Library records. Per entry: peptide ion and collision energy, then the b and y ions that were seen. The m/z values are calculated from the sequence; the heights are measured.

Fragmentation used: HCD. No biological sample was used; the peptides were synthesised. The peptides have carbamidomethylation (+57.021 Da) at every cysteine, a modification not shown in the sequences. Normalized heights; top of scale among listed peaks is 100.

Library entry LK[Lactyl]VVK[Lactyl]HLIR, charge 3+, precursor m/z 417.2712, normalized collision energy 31
175.119:100 <y1>,
269.677:11 <y4++>,
288.203:50 <y2>,
314.207:43 <b2>,
369.735:64 <y5++>,
401.287:56 <y3>,
413.276:21 <b3>,
419.269:77 <y6++>,
468.803:95 <y7++>,
481.805:4 <b7++>,
512.344:3 <b4>,
538.346:73 <y4>,
538.347:73 <b8++>,
568.861:83 <y8++>,
738.462:46 <y5>,
837.531:33 <y6>,
849.519:1 <b6>,
936.599:4 <y7>,
962.603:3 <b7>

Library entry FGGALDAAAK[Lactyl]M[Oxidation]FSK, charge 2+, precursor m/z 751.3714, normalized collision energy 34
147.113:52 <y1>,
205.097:30 <b2>,
234.145:22 <y2>,
262.119:100 <b3>,
333.156:44 <b4>,
381.213:18 <y3>,
446.240:5 <b5>,
528.249:27 <y4>,
561.267:6 <b6>,
561.268:6 <b11++>,
728.365:24 <y5>,
799.402:25 <y6>,
870.439:33 <y7>,
941.476:31 <y8>,
1056.503:46 <y9>,
1169.587:18 <y10>

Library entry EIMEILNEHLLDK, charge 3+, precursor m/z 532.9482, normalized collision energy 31
147.113:57 <y1>,
243.134:76 <b2>,
262.140:54 <y2>,
374.174:41 <b3>,
375.224:51 <y3>,
377.708:3 <y6++>,
434.730:42 <y7++>,
488.308:25 <y4>,
491.272:98 <y8++>,
503.217:2 <b4>,
547.814:47 <y9++>,
612.335:33 <y10++>,
616.301:2 <b5>,
625.367:44 <y5>,
677.855:35 <y11++>,
734.397:6 <y12++>,
754.409:33 <y6>,
868.452:100 <y7>,
981.536:87 <y8>,
1094.620:20 <y9>,
1223.663:8 <y10>

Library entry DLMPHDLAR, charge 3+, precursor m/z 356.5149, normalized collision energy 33
175.119:45 <y1>,
229.118:14 <b2>,
246.156:12 <y2>,
306.167:100 <y5++>,
354.693:30 <y6++>,
359.240:53 <y3>,
474.267:94 <y4>,
611.326:56 <y5>,
708.379:25 <y6>

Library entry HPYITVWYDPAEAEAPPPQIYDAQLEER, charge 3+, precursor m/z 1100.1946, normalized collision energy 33
175.119:21 <y1>,
235.119:21 <b2>,
304.162:11 <y2>,
433.204:5 <y3>,
636.806:16 <b10++>,
672.325:6 <b11++>,
681.338:15 <y11++>,
711.382:16 <b6>,
729.865:100 <y12++>,
745.384:33 <y6>,
778.391:75 <y13++>,
860.411:11 <y7>,
897.462:20 <b7>,
1023.474:28 <y8>,
1060.525:19 <b8>,
1136.558:22 <y9>,
1175.552:49 <b9>,
1343.642:12 <b11>,
1361.670:40 <y11>,
1458.722:38 <y12>,
1555.775:83 <y13>,
1626.812:8 <y14>,
1743.801:16 <b15>

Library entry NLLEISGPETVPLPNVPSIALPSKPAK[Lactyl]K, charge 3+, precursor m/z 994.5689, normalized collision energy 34
147.113:8 <y1>,
228.134:48 <b2>,
341.218:53 <b3>,
347.229:4 <y2>,
414.253:4 <y7++>,
470.261:56 <b4>,
515.319:38 <y4>,
583.345:5 <b5>,
643.414:7 <y5>,
654.898:11 <y12++>,
670.377:4 <b6>,
704.432:4 <y13++>,
809.980:31 <y15++>,
827.499:84 <y7>,
915.048:14 <y17++>,
940.583:16 <y8>,
964.583:4 <y18++>,
1011.620:22 <y9>,
1128.154:4 <y21++>,
1156.665:4 <y22++>,
1308.789:100 <y12>,
1618.953:34 <y15>,
1829.089:34 <y17>

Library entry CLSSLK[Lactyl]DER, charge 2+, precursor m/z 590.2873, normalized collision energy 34
175.119:7 <y1>,
304.162:25 <y2>,
366.698:1 <y5++>,
410.214:1 <y6++>,
419.188:6 <y3>,
510.272:1 <y8++>,
619.305:14 <y4>,
732.389:10 <y5>,
819.421:22 <y6>,
906.453:100 <y7>,
1019.537:7 <y8>

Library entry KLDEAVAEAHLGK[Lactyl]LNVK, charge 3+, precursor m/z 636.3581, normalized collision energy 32
147.113:100 <y1>,
242.186:8 <b2>,
246.181:25 <y2>,
357.213:19 <b3>,
360.224:9 <y3>,
473.308:14 <y4>,
486.256:6 <b4>,
490.798:16 <y8++>,
526.317:5 <y9++>,
532.772:32 <b10++>,
557.293:3 <b5>,
589.314:23 <b11++>,
590.838:8 <y10++>,
626.356:47 <y11++>,
656.361:22 <b6>,
673.424:7 <y5>,
675.891:30 <y12++>,
711.409:18 <y13++>,
717.883:15 <b13++>,
727.398:18 <b7>,
730.446:91 <y6>,
774.425:15 <b14++>,
775.930:26 <y14++>,
831.446:20 <b15++>,
833.444:61 <y15++>,
843.530:51 <y7>,
856.441:40 <b8>,
880.981:17 <b16++>,
889.986:47 <y16++>,
927.478:35 <b9>,
980.589:16 <y8>,
1051.626:5 <y9>,
1064.537:2 <b10>,
1180.668:12 <y10>,
1251.706:47 <y11>,
1350.774:7 <y12>